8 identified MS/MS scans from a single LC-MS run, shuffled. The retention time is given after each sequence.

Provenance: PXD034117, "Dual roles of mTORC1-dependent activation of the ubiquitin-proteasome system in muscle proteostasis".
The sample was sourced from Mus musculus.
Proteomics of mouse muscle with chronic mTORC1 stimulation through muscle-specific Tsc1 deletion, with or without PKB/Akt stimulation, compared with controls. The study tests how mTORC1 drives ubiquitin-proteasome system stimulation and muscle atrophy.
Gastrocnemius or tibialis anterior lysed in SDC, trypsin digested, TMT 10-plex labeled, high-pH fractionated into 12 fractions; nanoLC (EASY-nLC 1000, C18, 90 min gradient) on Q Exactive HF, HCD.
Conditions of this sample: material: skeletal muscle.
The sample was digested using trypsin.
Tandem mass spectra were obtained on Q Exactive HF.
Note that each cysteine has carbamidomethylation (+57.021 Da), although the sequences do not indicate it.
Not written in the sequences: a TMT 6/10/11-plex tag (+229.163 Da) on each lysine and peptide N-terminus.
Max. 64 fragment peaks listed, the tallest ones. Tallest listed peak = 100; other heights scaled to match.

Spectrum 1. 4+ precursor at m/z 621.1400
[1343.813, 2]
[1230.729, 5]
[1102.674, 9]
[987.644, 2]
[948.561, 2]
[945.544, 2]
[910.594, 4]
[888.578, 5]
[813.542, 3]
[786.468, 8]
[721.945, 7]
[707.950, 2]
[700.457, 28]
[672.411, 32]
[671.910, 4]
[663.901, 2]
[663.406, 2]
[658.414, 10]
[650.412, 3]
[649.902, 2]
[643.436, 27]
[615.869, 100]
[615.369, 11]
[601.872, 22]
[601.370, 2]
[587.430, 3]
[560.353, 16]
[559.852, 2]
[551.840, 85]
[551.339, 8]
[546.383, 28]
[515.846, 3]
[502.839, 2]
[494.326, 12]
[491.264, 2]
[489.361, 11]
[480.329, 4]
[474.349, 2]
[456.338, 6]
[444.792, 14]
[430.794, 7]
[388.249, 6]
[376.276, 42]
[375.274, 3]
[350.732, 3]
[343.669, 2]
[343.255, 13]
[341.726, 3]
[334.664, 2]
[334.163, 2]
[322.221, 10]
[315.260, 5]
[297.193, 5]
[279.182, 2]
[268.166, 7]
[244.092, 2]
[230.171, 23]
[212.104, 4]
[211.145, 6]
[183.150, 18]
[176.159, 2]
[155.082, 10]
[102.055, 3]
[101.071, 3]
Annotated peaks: y1 +K (376.28); y2 +I (489.36); y3 +G (546.38); y4 +P (643.44); y4++ (322.22); y5 +G (700.46); y5++ (350.73); y6 +L (813.54); y7 +P (910.59); b1 +K (587.43); b3++ +MG (388.25); b4 +L (888.58); b4++ (444.79); b5 +V (987.64); b5++ (494.33); b6 +D (1102.67); b6++ (551.84); b7 +Q (1230.73); b7++ (615.87); b8 +L (1343.81); b8++ (672.41); b9++ +V (721.95); b10++ +E (786.47); b8-H2O++ (663.41); b8-NH3++ (663.90); internal GP (155.08); internal PL-CO (183.15); internal PL (211.15); internal GPG (212.10); internal DQ (244.09); internal PLG (268.17); immonium Q (101.07); immonium E (102.06); tag ion (230.17)
Peptide candidates:
#1 KMGLVDQLVEPLGPGIK: strong
tR = 78.0 min

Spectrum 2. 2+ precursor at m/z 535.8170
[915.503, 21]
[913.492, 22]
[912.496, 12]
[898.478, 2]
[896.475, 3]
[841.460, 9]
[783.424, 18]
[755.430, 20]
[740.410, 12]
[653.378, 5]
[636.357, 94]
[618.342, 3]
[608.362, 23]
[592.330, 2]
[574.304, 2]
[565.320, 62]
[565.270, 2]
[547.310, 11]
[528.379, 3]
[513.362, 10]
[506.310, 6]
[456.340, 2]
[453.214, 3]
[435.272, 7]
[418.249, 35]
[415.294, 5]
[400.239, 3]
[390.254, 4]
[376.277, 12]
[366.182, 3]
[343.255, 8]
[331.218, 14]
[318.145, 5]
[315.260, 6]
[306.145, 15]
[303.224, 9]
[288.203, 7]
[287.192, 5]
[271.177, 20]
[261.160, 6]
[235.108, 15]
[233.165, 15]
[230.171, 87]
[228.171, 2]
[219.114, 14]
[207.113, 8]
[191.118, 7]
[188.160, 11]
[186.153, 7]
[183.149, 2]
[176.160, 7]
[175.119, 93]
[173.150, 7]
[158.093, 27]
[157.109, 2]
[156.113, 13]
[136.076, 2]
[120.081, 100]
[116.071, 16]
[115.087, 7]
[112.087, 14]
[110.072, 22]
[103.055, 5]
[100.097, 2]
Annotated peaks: y1 +R (175.12); y2 +L (288.20); y3 +F (435.27); y4 +A (506.31); y5 +F (653.38); y6 +S (740.41); b1 +T (331.22); b2 +S (418.25); b3 +F (565.32); b4 +A (636.36); b5 +F (783.42); y1-H2O (157.11); y1-NH3 (158.09); y2-NH3 (271.18); b2-H2O (400.24); b3-H2O (547.31); b4-H2O (618.34); a1 (303.22); a2 (390.25); a4 (608.36); a5 (755.43); internal FA-CO (191.12); internal SF-CO (207.11); internal FA (219.11); internal FL-CO (233.17); internal SF (235.11); internal FL (261.16); internal SFA (306.15); internal FAF (366.18); internal SFAF (453.21); immonium R-NH3 (112.09); immonium F (120.08); tag ion (230.17)
Peptide candidates:
#1 TSFAFLR: very strong
tR = 53.3 min

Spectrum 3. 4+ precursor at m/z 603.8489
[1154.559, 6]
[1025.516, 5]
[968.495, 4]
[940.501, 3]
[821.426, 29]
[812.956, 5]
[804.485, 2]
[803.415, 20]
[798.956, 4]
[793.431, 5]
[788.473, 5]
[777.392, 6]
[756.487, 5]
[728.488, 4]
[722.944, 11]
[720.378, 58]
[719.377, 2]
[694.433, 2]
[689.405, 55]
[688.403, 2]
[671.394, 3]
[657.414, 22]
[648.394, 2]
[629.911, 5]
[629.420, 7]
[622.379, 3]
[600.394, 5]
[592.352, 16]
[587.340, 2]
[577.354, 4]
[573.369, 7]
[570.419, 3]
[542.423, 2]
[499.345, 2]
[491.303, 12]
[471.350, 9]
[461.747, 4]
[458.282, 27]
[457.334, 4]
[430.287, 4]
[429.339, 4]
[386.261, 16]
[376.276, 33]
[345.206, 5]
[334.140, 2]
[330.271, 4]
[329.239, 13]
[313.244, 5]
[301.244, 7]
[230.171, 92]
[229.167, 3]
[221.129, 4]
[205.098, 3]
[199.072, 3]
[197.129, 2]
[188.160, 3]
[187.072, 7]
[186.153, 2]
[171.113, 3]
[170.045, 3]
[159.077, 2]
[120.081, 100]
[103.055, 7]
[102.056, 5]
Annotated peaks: y1 +K (376.28); y2 +D (491.30); y3 +T (592.35); y4 +P (689.41); y4++ (345.21); y5 +V (788.47); y6++ +K (573.37); y7++ +L (629.91); y8++ +E (694.43); y9++ +G (722.94); b1 +V (329.24); b2 +E (458.28); b4 +FD (720.38); b5 +T (821.43); b6 +F (968.50); b7 +G (1025.52); b8 +E (1154.56); b10++ +LK (812.96); y4-H2O (671.39); b3-H2O (587.34); b5-H2O (803.42); a1 (301.24); a2 (430.29); a3 (577.35); a5 (793.43); a6 (940.50); internal GE-CO (159.08); internal GE (187.07); internal VP (197.13); internal FG (205.10); internal FGE (334.14); internal KV-CO (429.34); internal KV (457.33); internal LK (471.35); internal LKV (570.42); internal ELK (600.39); internal GELK (657.41); immonium E (102.06); immonium F (120.08); tag ion (230.17)
Peptide candidates:
#1 VEFDTFGELKVPTDK: very strong
tR = 74.9 min

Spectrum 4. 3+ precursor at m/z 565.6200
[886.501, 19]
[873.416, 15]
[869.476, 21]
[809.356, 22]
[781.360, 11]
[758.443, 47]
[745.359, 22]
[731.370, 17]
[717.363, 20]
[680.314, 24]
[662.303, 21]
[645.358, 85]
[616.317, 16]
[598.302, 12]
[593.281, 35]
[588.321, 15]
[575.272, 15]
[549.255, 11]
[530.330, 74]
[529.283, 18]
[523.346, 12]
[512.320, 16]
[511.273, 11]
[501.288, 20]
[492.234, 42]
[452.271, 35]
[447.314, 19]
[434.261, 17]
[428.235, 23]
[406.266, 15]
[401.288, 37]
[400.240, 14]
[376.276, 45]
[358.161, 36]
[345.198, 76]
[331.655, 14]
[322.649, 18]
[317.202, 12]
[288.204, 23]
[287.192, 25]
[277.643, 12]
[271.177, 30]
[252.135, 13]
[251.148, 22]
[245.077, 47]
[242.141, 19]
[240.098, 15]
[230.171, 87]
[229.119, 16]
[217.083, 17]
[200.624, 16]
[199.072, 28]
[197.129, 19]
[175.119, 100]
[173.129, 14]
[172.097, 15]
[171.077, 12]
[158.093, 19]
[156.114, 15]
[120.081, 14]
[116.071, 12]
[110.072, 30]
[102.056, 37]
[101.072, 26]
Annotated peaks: y1 +R (175.12); y2 +L (288.20); y3 +I (401.29); y4 +E (530.33); y5 +D (645.36); y6 +L (758.44); y7 +Q (886.50); b1 +D (345.20); b2 +M(+15.99) (492.23); b3 +T (593.28); b4 +S (680.31); b5 +E (809.36); y1-NH3 (158.09); y2-NH3 (271.18); y4-H2O (512.32); y7-NH3 (869.48); b2-CH4SO (428.24); b3-CH4SO (529.28); b3-H2O (575.27); b4-CH4SO (616.32); b4-H2O (662.30); b5-CH4SO (745.36); b6-CH4SO (873.42); a1 (317.20); a5 (781.36); internal SE-H2O (199.07); internal SE (217.08); internal LD (229.12); internal DE (245.08); internal LDE (358.16); immonium Q (101.07); immonium E (102.06); tag ion (230.17)
Peptide candidates:
#1 DM(+15.99)TSEQLDEILR: strong
tR = 58.8 min

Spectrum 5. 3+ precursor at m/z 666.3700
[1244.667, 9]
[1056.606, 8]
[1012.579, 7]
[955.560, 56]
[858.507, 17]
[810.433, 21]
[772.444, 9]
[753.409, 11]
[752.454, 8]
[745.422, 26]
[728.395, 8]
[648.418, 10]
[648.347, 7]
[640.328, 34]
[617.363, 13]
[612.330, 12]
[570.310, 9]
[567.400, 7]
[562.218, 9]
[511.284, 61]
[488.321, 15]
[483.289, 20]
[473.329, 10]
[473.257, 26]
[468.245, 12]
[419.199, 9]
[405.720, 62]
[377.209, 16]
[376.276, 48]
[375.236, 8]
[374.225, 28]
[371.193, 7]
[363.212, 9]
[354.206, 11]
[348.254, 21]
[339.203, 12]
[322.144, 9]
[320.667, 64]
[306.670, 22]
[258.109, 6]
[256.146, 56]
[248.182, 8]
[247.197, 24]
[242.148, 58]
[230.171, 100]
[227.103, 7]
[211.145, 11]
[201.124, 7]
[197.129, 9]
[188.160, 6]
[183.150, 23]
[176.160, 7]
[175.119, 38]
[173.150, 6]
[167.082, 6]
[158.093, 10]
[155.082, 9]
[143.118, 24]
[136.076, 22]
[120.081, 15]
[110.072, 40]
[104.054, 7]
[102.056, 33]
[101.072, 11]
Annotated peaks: y1 +R (175.12); y3 +SL (375.24); y4 +L (488.32); y5 +E (617.36); y6 +Q (745.42); y7 +L (858.51); y8 +P (955.56); y9 +T (1056.61); y11 +GM (1244.67); b2 +SG (374.23); b3 +H (511.28); b3++ (256.15); b4 +E (640.33); b4++ (320.67); b5 +L (753.41); b5++ (377.21); b6 +G (810.43); b6++ (405.72); y1-NH3 (158.09); y6-NH3 (728.40); a3 (483.29); a4 (612.33); internal PL-CO (183.15); internal LS (201.12); internal PL (211.15); internal QE (258.11); internal PLQ (339.20); internal LQE (371.19); internal PLQE (468.25); immonium Q (101.07); immonium E (102.06); immonium M (104.05); immonium H (110.07); tag ion (230.17)
Peptide candidates:
#1 SGHELGMTPLQELSLR: strong
tR = 62.8 min

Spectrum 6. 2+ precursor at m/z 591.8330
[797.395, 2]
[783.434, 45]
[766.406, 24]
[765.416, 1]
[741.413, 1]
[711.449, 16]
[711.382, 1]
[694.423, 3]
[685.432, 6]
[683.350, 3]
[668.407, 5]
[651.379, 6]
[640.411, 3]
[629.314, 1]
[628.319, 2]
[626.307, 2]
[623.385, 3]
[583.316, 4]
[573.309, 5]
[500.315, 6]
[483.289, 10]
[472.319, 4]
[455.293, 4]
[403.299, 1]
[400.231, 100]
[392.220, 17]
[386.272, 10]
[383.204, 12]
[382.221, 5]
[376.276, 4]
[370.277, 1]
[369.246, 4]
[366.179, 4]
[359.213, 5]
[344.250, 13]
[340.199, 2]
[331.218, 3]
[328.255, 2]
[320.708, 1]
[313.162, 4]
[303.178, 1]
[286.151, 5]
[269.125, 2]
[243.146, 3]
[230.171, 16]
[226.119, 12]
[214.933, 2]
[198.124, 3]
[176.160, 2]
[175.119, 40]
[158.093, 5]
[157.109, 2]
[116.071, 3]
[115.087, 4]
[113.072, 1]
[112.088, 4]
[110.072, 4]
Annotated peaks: y1 +R (175.12); y2 +Q (303.18); y3 +P (400.23); y6 +PAD (683.35); y7 +N (797.40); b1 +R (386.27); b2 +N (500.32); b4 +PA (668.41); b5 +D (783.43); b5++ (392.22); y1-H2O (157.11); y1-NH3 (158.09); y2-NH3 (286.15); y3-H2O (382.22); y3-NH3 (383.20); b2-NH3 (483.29); b4-NH3 (651.38); b5-H2O (765.42); b5-NH3 (766.41); a2 (472.32); a4 (640.41); precursor-NH3++ (583.32); internal PQ-CO (198.12); internal PQ (226.12); immonium R-NH3 (112.09); tag ion (230.17)
Peptide candidates:
#1 RNPADPQR: very strong
tR = 18.2 min

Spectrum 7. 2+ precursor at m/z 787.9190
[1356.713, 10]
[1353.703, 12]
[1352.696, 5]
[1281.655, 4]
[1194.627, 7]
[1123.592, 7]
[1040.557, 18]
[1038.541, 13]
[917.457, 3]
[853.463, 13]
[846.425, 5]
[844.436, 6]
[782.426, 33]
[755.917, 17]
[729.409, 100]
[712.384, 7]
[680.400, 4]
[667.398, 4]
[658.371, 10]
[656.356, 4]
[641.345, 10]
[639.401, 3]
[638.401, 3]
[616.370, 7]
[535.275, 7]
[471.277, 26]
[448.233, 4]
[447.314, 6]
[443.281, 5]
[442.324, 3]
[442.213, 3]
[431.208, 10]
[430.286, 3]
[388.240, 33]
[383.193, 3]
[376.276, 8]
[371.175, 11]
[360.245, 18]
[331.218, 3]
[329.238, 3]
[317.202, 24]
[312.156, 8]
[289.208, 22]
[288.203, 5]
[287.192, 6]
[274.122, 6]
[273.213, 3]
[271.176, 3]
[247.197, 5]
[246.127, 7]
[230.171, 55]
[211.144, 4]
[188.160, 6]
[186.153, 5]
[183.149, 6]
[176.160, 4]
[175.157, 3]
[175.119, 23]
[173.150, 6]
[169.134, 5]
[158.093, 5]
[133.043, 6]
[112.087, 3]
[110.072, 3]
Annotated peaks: y1 +R (175.12); y2 +L (288.20); y3 +C (448.23); y5 +PL (658.37); y6 +A (729.41); y7 +D (844.44); y9 +PV (1040.56); b1 +S (317.20); b2 +A (388.24); b3 +M(+15.99) (535.28); b6 +PVD (846.43); b7 +A (917.46); y1-NH3 (158.09); y2-NH3 (271.18); y3-NH3 (431.21); y5-NH3 (641.35); y6-NH3 (712.38); y10-CH4SO (1123.59); y11-CH4SO (1194.63); b3-CH4SO (471.28); b5-CH4SO (667.40); b6-CH4SO (782.43); b7-CH4SO (853.46); a1 (289.21); a2 (360.25); precursor-CH4SO++ (755.92); internal PL-CO (183.15); internal PL (211.14); internal LC-CO (246.13); internal LC (274.12); internal PVD (312.16); internal PLC (371.18); internal PVDA (383.19); internal APLC (442.21); immonium R-NH3 (112.09); immonium C(cam) (133.04); tag ion (230.17)
Peptide candidates:
#1 SAM(+15.99)PVDAPLCLR: very strong
tR = 46.7 min

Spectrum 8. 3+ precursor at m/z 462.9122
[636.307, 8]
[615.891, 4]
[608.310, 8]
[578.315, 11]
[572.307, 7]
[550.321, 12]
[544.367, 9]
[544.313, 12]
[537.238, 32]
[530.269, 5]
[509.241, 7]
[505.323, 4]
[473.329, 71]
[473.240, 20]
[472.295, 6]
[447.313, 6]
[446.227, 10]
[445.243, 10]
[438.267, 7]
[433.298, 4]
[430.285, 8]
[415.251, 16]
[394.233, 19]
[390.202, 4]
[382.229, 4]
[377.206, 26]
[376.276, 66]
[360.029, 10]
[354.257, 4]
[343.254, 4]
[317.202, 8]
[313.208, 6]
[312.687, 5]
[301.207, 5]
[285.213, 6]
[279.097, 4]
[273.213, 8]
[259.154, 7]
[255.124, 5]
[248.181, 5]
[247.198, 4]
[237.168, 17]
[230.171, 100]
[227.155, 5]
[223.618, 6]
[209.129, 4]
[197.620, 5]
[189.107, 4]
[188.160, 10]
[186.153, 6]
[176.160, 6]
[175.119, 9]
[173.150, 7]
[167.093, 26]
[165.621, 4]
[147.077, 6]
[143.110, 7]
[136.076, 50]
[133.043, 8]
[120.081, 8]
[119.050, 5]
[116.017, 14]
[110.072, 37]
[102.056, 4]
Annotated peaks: y1 +K (376.28); y2 +P (473.33); y2++ (237.17); b1 +M(+15.99) (377.21); b2 +C (537.24); b3 +V (636.31); b2-CH4SO (473.24); b3-CH4SO (572.31); a2 (509.24); a3 (608.31); immonium C(cam) (133.04); immonium Y (136.08); tag ion (230.17)
Peptide candidates:
#1 M(+15.99)CVYDPK: very strong
tR = 36.1 min